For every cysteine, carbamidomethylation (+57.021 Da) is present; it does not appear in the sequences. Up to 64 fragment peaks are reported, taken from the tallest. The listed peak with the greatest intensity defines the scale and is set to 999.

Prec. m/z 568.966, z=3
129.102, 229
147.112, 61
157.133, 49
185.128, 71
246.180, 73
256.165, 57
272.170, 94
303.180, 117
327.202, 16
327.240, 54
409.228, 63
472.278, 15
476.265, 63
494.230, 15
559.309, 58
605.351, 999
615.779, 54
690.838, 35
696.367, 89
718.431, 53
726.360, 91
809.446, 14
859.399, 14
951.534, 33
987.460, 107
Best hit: KVVEECNQLPVHPR (45%); KVVEECNQIPVHPR (45%)
Neutral mass: 1703.876 Da
Peak identities (first sequence):
272.170  y2+
303.180  y5++
327.240  b3+
409.228  y3+
494.230  b8++
605.351  y5+
718.431  y6+
859.399  b7+
987.460  b8+
Likely interfering peptide: LAAALHSPEVK, charge 2, m/z 568.33; its peaks: y1+ 147.112, b2+ 185.128, y2+ 246.180, b3+ 256.165, b4+ 327.202, y4+ 472.278, y5+ 559.309, y6+ 696.367, y7+ 809.446

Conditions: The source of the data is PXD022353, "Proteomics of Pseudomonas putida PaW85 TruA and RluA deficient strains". Source species: Pseudomonas putida KT2440. Sample conditions: strain: PaW85 (KT2440 isogenic); material: whole cells; genotype: truA deletion; medium: M9 glucose + casamino acids; time: mid-log phase. Protein digestion was performed with trypsin. MS/MS acquired on LTQ Orbitrap XL.